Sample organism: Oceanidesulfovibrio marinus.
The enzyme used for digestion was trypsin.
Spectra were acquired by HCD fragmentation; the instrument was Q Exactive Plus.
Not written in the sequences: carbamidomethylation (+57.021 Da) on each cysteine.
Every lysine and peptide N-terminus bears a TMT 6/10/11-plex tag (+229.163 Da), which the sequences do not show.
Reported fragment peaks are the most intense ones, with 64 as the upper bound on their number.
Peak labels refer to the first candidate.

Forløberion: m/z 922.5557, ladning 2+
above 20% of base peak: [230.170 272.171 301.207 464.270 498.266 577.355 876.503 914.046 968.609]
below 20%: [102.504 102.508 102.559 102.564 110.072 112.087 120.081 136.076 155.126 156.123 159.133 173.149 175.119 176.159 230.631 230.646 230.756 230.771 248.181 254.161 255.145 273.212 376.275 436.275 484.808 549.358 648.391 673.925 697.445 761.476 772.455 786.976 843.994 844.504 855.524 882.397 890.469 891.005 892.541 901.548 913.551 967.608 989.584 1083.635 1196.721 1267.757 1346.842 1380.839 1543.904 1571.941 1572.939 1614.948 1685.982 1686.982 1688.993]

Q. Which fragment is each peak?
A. immonium R-17 (112.087), immonium Y (136.076), y1 (175.119), cleaved tag (230.170), y2-18 (254.161), y2-17 (255.145), y2 (272.171), a1 (273.212), b1 (301.207), a2 (436.275), b2 (464.270), y6^2+ (484.808), y4 (498.266), a3 (549.358), b3 (577.355), b4 (648.391), b8^2+ (673.925), internal LKPE (697.445), b5 (761.476), y11^2+ (772.455), b10^2+ (786.976), y5 (855.524), b6 (876.503), prec-18^2+ (913.551), prec-17^2+ (914.046), y6 (968.609), b7 (989.584), y7 (1083.635), y8 (1196.721), y9 (1267.757), b8 (1346.842), y10 (1380.839), y11 (1543.904), b10 (1572.939)

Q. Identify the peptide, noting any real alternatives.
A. AYLALDLKPEPR (confidence 99%)

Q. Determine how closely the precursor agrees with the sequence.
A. We calculate m/z 922.5559, so the error is -0.3 ppm.